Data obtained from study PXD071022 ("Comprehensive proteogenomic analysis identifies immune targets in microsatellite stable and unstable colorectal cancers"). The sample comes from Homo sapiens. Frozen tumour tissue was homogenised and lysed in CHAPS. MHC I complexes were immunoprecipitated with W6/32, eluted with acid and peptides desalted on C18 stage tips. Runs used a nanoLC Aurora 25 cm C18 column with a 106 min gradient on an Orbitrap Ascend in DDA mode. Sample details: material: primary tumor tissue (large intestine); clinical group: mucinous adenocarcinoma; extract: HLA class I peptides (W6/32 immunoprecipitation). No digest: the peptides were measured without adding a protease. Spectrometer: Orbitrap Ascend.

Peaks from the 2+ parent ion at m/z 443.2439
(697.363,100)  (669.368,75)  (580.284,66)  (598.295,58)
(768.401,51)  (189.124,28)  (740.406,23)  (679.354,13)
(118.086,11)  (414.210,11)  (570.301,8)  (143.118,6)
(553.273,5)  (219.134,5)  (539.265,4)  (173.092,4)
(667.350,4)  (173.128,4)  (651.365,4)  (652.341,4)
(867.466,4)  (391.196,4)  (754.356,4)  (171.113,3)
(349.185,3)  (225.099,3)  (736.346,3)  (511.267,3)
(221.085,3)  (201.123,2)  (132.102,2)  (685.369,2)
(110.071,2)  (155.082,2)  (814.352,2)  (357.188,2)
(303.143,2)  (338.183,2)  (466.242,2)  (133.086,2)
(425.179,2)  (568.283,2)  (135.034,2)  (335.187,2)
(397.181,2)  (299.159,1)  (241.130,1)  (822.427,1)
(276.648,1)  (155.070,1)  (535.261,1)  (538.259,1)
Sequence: REAGPSVAV
Assignment confidence: very strong, 99%
Modified residues: none | Elemental formula: C37H64N12O13 | Error: +1.9 ppm | Intensity explained: 83% | Cleavages seen: 6 of 8 | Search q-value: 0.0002 | Protein: Plakophilin-2 (PKP2, Q99959) | Order not shown by the fragments: R1-A3
Ions assigned: 118.086 (y1); 155.082 (int(GP)); 171.113 (y2-H2O); 189.124 (y2); 349.185 (b7++); 357.188 (b3); 397.181 (b4-NH3); 414.210 (b4); 511.267 (b5); 570.301 (a6); 580.284 (b6-H2O); 598.295 (b6); 669.368 (a7); 679.354 (b7-H2O); 697.363 (b7); 740.406 (a8); 768.401 (b8)